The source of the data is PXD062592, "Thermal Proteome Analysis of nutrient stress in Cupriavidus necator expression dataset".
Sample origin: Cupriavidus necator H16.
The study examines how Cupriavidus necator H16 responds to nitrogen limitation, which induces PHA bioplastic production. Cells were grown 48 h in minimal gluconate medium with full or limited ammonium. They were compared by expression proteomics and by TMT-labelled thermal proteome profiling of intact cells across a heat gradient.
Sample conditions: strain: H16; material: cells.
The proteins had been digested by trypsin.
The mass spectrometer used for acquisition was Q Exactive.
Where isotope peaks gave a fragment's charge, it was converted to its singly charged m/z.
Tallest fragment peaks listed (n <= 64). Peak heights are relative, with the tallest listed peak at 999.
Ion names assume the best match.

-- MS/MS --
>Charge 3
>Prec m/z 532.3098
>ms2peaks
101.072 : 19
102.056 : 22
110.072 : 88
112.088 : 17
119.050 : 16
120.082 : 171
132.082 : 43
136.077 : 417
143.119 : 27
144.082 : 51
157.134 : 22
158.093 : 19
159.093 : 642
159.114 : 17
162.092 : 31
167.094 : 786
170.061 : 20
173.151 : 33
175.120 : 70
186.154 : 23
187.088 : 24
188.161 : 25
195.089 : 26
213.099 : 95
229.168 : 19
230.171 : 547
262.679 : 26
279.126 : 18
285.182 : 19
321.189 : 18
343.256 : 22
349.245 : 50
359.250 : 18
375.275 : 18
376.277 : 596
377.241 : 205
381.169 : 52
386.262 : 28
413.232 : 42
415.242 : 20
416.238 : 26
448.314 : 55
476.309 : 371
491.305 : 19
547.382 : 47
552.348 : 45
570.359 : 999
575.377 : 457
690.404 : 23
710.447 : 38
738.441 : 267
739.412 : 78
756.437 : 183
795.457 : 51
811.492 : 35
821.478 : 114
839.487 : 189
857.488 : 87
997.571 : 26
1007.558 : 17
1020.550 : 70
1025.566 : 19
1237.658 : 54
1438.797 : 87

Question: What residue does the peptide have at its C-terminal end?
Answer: Lysine, K.

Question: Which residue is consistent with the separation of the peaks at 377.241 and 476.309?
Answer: A gap of 99.068 fits valine (V), residue mass 99.068.

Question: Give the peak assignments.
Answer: {"y2": 570.359, "imm(W)": 159.093, "y1": 376.277, "cleaved tag": 230.171, "b3": 575.377, "imm(Y)": 136.077, "b2": 476.309, "b4": 738.441, "b1": 377.241, "b5": 839.487, "y3": 756.437, "imm(F)": 120.082, "b5-H2O": 821.478, "imm(H)": 110.072, "y4": 857.488, "y3-NH3": 739.412, "y5": 1020.550, "a2": 448.314, "WH[Carbamidomethyl] internal": 381.169, "a1": 349.245, "a3": 547.382, "y2-H2O": 552.348, "a4": 710.447, "a5": 811.492, "a6": 997.571, "b6": 1025.566, "y1-NH3": 359.250, "b6-H2O": 1007.558}

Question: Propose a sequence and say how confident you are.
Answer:
- [TMT6plex]-FVVYTWH[Carbamidomethyl]K[TMT6plex] (confidence 0.90)

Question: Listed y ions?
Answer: y1, y2, y3, y4 and y5.